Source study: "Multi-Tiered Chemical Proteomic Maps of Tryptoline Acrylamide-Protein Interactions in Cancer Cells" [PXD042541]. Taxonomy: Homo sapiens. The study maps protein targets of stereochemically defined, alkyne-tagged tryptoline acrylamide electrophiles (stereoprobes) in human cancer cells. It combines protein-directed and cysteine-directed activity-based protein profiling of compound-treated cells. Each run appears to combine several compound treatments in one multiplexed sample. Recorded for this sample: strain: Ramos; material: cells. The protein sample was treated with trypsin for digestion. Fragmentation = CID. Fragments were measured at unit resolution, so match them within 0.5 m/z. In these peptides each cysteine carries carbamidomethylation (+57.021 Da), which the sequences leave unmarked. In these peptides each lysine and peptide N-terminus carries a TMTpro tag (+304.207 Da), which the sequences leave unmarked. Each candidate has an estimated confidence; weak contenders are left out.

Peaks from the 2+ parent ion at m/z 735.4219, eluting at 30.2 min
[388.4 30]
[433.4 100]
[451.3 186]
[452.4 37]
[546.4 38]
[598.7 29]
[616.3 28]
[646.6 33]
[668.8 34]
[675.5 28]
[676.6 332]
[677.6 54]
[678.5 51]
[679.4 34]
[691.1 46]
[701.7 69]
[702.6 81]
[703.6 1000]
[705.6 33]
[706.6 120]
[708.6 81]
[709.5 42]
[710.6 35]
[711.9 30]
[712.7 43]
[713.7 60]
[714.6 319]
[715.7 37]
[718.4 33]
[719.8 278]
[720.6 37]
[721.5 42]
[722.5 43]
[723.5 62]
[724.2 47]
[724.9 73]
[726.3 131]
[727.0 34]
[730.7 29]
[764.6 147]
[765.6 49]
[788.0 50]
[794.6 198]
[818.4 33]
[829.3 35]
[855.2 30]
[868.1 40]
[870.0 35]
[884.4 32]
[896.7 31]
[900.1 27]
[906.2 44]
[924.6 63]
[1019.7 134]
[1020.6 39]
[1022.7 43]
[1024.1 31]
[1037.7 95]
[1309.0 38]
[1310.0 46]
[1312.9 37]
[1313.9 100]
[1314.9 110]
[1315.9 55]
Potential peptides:
#1 QLCPTDK	80%
Measured neutral mass: 1468.829 Da
Assigned peaks: 451.3 y1 | 764.6 y4 | 924.6 y5 | 1037.7 y6 | 433.4 b1 | 546.4 b2 | 706.6 b3 | 1019.7 b6 | 726.3 precursor-18^2+ | 452.4 y1 M+1 | 765.6 y4 M+1